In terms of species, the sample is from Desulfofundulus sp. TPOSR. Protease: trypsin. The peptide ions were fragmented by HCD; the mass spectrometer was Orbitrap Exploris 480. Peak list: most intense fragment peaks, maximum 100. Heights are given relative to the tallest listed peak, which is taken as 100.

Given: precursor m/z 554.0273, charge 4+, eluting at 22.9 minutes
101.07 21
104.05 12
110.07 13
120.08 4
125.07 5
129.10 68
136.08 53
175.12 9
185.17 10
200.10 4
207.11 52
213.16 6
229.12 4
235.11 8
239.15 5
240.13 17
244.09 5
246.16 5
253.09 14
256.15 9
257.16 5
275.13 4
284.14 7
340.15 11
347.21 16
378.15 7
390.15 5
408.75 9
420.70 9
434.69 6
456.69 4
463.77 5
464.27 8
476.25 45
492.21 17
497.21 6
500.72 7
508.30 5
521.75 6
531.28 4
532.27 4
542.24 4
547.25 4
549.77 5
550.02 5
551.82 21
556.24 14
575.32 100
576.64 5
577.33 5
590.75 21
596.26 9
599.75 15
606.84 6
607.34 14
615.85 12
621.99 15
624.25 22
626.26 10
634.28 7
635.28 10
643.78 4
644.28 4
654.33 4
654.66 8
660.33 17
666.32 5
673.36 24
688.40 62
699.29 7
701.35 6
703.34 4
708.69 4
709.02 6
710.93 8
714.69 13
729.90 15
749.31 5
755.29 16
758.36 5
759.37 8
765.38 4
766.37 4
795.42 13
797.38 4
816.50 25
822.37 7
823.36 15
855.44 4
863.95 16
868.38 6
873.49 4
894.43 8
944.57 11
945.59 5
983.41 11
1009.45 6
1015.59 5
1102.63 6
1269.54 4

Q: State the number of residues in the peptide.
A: 19 amino acid residues.

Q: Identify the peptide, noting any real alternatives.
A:
1) AYDHHMLDQSAQKIVETAR (prob. 99%)

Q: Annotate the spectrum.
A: {"imm Q": 101.07, "imm M": 104.05, "imm H": 110.07, "imm Y": 136.08, "y1": 175.12, "internal IV-CO": 185.17, "internal AQ": 200.10, "a2": 207.11, "internal IV": 213.16, "internal LD": 229.12, "b2": 235.11, "internal DQ": 244.09, "y2": 246.16, "internal DH": 253.09, "internal HH": 275.13, "y3": 347.21, "b6^2": 378.15, "internal DHH": 390.15, "y7^2": 408.75, "b7^2": 434.69, "y8-H2O^2": 463.77, "y8-NH3^2": 464.27, "y4": 476.25, "b8^2": 492.21, "y9^2": 508.30, "prec-NH3^4": 549.77, "prec-NH3^4 isotope": 550.02, "y10^2": 551.82, "b9^2": 556.24, "y5": 575.32, "b10-H2O^2": 590.75, "a5": 596.26, "b10^2": 599.75, "y11-H2O^2": 606.84, "y11-NH3^2": 607.34, "y11^2": 615.85, "y16^3": 621.99, "b5": 624.25, "b11-H2O^2": 626.26, "y17^3": 660.33, "y12^2": 673.36, "y6": 688.40, "y18^3": 714.69, "y13^2": 729.90, "b6": 755.29, "y14^2": 795.42, "y7": 816.50, "y15-NH3^2": 855.44, "y15^2": 863.95, "b7": 868.38, "y8": 944.57, "b8": 983.41, "y9": 1015.59, "y10": 1102.63, "b11": 1269.54}

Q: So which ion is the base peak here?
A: m/z 575.32 is due to y5, that is, the last 5 residues (VETAR), charge 1+.

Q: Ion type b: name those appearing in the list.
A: b2, b5, b6, b7, b8, b9, b10 and b11.

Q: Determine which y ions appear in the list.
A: y1, y2, y3, y4, y5, y6, y7, y8, y9, y10, y11, y12, y13, y14, y15, y16, y17 and y18.

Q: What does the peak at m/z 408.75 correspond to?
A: m/z 408.75 is identified as y7^2, representing the last 7 residues (KIVETAR), charge 2+.